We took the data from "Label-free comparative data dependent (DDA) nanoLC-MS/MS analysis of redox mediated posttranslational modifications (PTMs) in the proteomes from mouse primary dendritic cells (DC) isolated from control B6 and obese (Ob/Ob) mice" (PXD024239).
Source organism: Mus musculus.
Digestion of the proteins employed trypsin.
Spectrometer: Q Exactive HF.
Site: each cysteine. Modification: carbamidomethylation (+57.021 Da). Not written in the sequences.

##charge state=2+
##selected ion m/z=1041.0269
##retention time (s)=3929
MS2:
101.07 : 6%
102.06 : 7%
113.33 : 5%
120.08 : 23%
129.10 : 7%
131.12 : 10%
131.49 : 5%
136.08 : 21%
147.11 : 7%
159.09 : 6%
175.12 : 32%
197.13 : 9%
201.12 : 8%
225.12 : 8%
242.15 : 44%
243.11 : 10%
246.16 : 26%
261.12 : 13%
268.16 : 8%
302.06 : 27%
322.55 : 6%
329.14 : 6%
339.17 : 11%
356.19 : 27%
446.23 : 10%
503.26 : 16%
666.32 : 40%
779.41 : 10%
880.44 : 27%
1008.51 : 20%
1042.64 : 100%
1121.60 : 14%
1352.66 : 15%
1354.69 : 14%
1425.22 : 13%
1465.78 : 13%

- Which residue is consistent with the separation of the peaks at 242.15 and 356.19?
  Between the peaks lies a gap of 114.04, matching asparagine (N), for which the residue mass is 114.04.

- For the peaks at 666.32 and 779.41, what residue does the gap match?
  The separation is 113.09, consistent with leucine or isoleucine (L/I) at residue mass 113.08.

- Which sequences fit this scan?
  LQNLM(ox)LCALQTIYGAEAR
P(correct): 0.99
Not ruled out: none close

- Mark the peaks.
  175.12  y1
246.16  y2
446.23  y4
503.26  y5
666.32  y6
779.41  y7
880.44  y8
1008.51  y9
1121.60  y10
1352.66  y12
242.15  b2
356.19  b3
225.12  b2-NH3
339.17  b3-NH3
243.11  internal-QN
261.12  internal-LM(ox)
101.07  imm(Q)
102.06  imm(E)
136.08  imm(Y)

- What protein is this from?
  Succinate dehydrogenase [ubiquinone] flavoprotein subunit, mitochondrial (Sdha, Q8K2B3), residues 568 to 585.

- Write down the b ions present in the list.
  b2 and b3.

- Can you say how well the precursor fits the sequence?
  Compared with the calculated m/z (1041.0295), the error amounts to -2.5 ppm.